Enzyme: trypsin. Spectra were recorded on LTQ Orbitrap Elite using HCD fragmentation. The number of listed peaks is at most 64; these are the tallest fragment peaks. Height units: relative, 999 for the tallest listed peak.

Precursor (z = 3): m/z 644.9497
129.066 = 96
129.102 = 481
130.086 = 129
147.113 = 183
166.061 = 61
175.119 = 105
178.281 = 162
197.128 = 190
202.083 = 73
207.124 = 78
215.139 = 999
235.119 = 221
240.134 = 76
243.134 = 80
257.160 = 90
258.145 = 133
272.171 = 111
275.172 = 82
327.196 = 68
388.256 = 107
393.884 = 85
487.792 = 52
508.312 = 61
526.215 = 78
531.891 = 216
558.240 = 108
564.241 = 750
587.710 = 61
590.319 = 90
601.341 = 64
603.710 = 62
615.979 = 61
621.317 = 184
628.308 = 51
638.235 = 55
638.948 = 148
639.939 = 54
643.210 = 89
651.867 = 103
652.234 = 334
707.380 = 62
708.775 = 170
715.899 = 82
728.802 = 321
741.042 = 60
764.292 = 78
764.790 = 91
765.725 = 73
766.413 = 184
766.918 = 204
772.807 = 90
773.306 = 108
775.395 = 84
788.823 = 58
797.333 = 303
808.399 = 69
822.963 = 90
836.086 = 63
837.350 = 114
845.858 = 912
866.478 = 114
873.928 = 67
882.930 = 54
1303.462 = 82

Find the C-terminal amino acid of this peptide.
Lysine, K.

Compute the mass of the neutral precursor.
1931.827 Da, the result of (m/z minus 1.00728) times 3.

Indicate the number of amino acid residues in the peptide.
15 residues in total.

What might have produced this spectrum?
EIPHSRDC[Carbamidomethyl]C[Carbamidomethyl]C[Carbamidomethyl]TELQK
Confidence: 99%

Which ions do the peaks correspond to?
| m/z | ion |
|---|---|
| 147.11 | y1+ |
| 275.17 | y2+ |
| 388.26 | y3+ |
| 728.80 | y11++ |
| 797.33 | y12++ |
| 531.89 | y12+++ |
| 845.86 | y13++ |
| 564.24 | y13+++ |
| 243.13 | b2+ |
| 708.78 | b11++ |
| 773.31 | b12++ |
| 129.10 | y1-H2O+ |
| 130.09 | y1-NH3+ |
| 257.16 | y2-H2O+ |
| 258.15 | y2-NH3+ |
| 788.82 | y12-NH3++ |
| 837.35 | y13-NH3++ |
| 764.29 | b12-H2O++ |
| 764.79 | b12-NH3++ |
| 215.14 | a2+ |
| 638.95 | p-H2O+++ |
| 207.12 | internal PH-CO |
| 235.12 | internal PH |